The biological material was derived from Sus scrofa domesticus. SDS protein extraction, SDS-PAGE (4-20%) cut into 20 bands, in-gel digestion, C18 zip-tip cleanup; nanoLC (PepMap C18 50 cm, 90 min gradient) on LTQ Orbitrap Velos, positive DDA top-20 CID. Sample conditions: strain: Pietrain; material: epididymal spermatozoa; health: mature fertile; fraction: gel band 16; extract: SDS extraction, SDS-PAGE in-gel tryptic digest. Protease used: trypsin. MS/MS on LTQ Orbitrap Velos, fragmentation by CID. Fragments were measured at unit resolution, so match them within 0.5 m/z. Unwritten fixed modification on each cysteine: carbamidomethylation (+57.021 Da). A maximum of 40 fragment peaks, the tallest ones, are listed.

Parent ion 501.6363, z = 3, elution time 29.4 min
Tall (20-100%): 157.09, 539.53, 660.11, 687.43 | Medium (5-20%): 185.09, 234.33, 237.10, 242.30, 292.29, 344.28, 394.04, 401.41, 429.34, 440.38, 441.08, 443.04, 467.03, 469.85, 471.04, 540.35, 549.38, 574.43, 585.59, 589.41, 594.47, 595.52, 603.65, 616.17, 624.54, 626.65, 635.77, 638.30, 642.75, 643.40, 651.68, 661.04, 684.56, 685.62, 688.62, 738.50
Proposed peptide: AIIQYKVPVKESK
Estimated probability: 0.99
Modifications: none
Monoisotopic mass: 1501.8868 Da
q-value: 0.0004
Observed mass: 1501.887 Da
Stretches of unproven order: A1-I2, P8-E11, S12-K13
Identified fragments: 234.33 y2, 687.43 y6, 344.28 y6^2, 394.04 y7^2, 539.53 y9^2, 603.65 y10^2, 660.11 y11^2, 185.09 b2, 589.41 b5, 635.77 b11^2, 626.65 b11-H2O^2, 157.09 a2